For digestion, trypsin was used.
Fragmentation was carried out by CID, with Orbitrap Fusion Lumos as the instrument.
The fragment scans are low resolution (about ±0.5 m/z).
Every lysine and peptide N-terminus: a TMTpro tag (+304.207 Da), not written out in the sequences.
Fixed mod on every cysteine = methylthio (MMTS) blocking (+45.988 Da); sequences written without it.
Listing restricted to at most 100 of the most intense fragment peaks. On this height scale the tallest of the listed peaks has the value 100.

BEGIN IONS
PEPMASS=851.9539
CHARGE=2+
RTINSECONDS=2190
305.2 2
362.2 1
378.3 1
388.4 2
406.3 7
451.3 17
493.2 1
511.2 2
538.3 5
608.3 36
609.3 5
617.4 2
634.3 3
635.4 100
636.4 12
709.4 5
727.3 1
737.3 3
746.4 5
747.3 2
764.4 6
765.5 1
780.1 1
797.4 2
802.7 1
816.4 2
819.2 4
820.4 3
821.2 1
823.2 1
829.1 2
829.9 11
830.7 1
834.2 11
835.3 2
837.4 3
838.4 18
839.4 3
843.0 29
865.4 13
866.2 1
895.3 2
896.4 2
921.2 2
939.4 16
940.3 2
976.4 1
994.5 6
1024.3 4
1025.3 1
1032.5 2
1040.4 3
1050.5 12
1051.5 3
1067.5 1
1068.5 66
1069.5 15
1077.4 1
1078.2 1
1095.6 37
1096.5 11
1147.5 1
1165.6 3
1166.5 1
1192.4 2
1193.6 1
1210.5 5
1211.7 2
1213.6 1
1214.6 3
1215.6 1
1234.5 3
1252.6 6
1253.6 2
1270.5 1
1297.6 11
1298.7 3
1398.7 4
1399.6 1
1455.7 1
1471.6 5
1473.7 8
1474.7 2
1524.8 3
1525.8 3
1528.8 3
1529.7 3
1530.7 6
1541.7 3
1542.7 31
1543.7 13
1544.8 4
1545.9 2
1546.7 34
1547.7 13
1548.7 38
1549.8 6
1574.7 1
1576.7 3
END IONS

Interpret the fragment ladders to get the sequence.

Neutral precursor mass: 1701.893 Da, from m/z 851.9539 at charge 2+.

y ladder, read from the C-terminal end, beginning with water plus a proton (19.018):
y1 451.3: +432.3 = K(+304.21)
y2 538.3: +87.0 = S
y3 635.4: +97.1 = P
y4 764.4: +129.0 = E
y5 865.4: +101.0 = T
y6 994.5: +129.1 = E
y7 1095.6: +101.1 = T
y8 1210.5: +114.9 = D
y9 1297.6: +87.1 = S
From the last y ion up to MH+: 405.3 = T with the terminal +304.21

For the b series, read from the N-terminus and start from a proton (1.007):
b1 406.3: +405.3 = T with the terminal +304.21
b3 608.3: +202.0 = tentatively A + M, or D + S, or T + T, order unknown
b4 709.4: +101.1 = T
b5 838.4: +129.0 = E
b6 939.4: +101.0 = T
b7 1068.5: +129.1 = E
b8 1165.6: +97.1 = P
b9 1252.6: +87.0 = S
Step from the last b ion to MH+ less water: 432.3 = K(+304.21)

Result: TSDTETEPSK, 1701.892 Da (calculated).

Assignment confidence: very strong, 99%
Annotated peaks: {"451.3": "y1", "538.3": "y2", "635.4": "y3", "764.4": "y4", "865.4": "y5", "994.5": "y6", "1095.6": "y7", "1210.5": "y8", "1297.6": "y9", "406.3": "b1", "608.3": "b3", "709.4": "b4", "838.4": "b5", "939.4": "b6", "1068.5": "b7", "1165.6": "b8", "1252.6": "b9", "617.4": "y3-18", "746.4": "y4-18", "1050.5": "b7-18", "1234.5": "b9-18", "1040.4": "a7", "843.0": "precursor-18^2", "609.3": "b3 M+1", "636.4": "y3 M+1", "747.3": "y4-18 M+1", "765.5": "y4 M+1", "839.4": "b5 M+1", "866.2": "y5 M+1", "940.3": "b6 M+1", "1051.5": "b7-18 M+1", "1069.5": "b7 M+1", "1096.5": "y7 M+1", "1166.5": "b8 M+1", "1211.7": "y8 M+1", "1253.6": "b9 M+1", "1298.7": "y9 M+1"}